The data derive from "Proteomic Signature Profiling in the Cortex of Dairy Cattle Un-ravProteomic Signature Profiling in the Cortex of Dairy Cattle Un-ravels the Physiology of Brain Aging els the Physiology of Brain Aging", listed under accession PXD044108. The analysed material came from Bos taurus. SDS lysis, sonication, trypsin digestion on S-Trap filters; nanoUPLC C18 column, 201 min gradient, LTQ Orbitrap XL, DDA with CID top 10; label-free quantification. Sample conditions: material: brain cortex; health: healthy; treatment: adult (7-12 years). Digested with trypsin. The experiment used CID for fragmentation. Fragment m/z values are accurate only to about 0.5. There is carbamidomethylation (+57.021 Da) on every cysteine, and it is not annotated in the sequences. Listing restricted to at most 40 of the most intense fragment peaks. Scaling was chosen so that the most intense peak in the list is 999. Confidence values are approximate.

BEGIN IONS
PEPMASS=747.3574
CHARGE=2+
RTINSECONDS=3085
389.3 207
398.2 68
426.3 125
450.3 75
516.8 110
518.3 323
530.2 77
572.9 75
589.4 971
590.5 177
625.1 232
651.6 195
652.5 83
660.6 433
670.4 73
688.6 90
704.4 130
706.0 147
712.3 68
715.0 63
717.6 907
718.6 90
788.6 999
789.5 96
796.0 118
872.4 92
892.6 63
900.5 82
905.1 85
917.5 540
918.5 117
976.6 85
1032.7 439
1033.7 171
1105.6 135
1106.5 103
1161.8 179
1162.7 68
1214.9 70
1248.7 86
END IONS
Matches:
* SSASEDEAKAETIR (secure)
Mods: none
Formula: C59H100N18O27
Theoretical neutral mass: 1492.7005 Da
Precursor mass error: -0.2 ppm
Intensity explained: 83%
Measured neutral mass: 1492.700 Da
Stretches of unproven order: S1-A3, T12-R14
Fragment annotation: 389.3 (y3); 450.3 (y8-H2O 2+); 516.8 (y9 2+); 518.3 (y4); 589.4 (y5); 590.5 (y5 iso1); 625.1 (y11 2+); 651.6 (y12-H2O 2+ or b13-H2O 2+); 660.6 (y12 2+ or b13 2+); 717.6 (y6); 718.6 (y6 iso1); 788.6 (y7); 789.5 (y7 iso1); 900.5 (y8-NH3); 917.5 (y8); 918.5 (y8 iso1); 976.6 (b10); 1032.7 (y9); 1033.7 (y9 iso1); 1105.6 (b11); 1106.5 (b11 iso1); 1161.8 (y10); 1162.7 (y10 iso1); 1248.7 (y11)